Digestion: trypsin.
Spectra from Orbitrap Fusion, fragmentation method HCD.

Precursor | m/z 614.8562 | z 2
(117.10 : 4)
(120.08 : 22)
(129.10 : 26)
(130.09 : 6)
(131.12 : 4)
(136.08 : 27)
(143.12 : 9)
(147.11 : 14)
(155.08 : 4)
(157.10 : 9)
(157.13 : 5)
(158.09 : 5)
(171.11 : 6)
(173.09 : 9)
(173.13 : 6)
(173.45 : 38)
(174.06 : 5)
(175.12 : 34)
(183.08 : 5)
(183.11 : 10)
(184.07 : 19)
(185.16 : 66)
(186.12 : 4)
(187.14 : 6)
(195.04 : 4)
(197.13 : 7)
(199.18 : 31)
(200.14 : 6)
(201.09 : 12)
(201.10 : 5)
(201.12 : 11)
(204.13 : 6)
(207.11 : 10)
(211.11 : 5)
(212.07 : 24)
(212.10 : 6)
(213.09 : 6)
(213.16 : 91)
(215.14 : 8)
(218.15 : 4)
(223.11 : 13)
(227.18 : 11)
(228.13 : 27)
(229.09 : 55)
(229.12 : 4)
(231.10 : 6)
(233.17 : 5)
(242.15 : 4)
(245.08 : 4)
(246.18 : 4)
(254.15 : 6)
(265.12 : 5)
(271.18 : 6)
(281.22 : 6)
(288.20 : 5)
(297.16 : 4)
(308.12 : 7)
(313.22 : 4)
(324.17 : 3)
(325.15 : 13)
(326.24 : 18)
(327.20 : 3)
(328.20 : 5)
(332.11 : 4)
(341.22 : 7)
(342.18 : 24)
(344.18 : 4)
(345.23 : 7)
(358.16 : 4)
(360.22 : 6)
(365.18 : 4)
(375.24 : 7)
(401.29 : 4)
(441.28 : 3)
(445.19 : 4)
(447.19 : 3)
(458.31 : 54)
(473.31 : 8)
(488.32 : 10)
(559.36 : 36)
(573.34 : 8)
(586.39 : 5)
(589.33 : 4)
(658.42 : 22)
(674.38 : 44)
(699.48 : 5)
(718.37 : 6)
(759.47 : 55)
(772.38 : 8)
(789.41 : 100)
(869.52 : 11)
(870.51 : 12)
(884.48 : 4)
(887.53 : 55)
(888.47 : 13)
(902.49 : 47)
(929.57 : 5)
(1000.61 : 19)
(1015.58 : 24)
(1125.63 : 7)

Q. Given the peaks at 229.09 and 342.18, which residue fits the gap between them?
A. Gap: 113.09 | Match: leucine or isoleucine (L/I) | Residue mass: 113.08

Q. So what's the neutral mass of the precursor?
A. Neutral mass = 2 × (m/z − 1.00728) = 1227.698 Da.

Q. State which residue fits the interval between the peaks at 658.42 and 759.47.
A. The separation is 101.05, consistent with threonine (T) at residue mass 101.05.

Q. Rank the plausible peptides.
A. NNLQTVASLLR
Reliability: very high

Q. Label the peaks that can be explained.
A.
158.09,y1-NH3
175.12,y1
201.10,a2
212.07,b2-NH3
229.09,b2
271.18,y2-NH3
288.20,y2
324.17,b3-H2O
325.15,b3-NH3
342.18,b3
401.29,y3
488.32,y4
559.36,y5
658.42,y6
759.47,y7
869.52,y8-H2O
870.51,y8-NH3
887.53,y8
1000.61,y9

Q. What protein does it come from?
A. histidine kinase (HMPREF0397_1826, D5RF40), residues 279 to 289.

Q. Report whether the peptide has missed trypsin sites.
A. No site was missed.